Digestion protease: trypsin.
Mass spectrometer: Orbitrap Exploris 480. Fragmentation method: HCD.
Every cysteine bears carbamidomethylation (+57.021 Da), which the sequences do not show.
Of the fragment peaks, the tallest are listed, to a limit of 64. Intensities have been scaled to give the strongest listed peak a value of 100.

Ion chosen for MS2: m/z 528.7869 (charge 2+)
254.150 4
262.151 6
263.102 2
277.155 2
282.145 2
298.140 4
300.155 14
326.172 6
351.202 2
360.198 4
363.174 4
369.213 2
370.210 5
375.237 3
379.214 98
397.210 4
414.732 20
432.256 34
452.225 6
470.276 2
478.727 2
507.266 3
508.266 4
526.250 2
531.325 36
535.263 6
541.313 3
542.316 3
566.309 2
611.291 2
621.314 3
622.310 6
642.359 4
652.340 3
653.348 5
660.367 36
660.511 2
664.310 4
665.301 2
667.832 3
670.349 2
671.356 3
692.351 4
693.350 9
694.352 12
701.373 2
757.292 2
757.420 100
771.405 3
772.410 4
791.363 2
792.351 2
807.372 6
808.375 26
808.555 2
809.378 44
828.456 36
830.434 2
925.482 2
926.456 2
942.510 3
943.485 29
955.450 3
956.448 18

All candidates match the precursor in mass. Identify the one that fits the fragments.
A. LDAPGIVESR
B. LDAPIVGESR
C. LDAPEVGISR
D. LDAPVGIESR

C (LDAPEVGISR). The matched b and y ions number 9 for A, 9 for B, 13 for C and 9 for D.

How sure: firm, 99%
Identified fragments:
262.151,y2
282.145,b3-H2O
298.140,APE internal
300.155,b3
326.172,PEV internal
369.213,a4
370.210,y7-H2O++
375.237,y3
379.214,y7++
397.210,b4
414.732,y8++
432.256,y4
526.250,b5
531.325,y5
642.359,y6-H2O
660.367,y6
757.420,y7
828.456,y8
925.482,y9-H2O
926.456,y9-NH3
943.485,y9
Probably co-isolated: VFDANFGQR, 2+, precursor 527.26. Ions: y3 360.198, y4 507.266, y5 621.314, y6 692.351, y7 807.372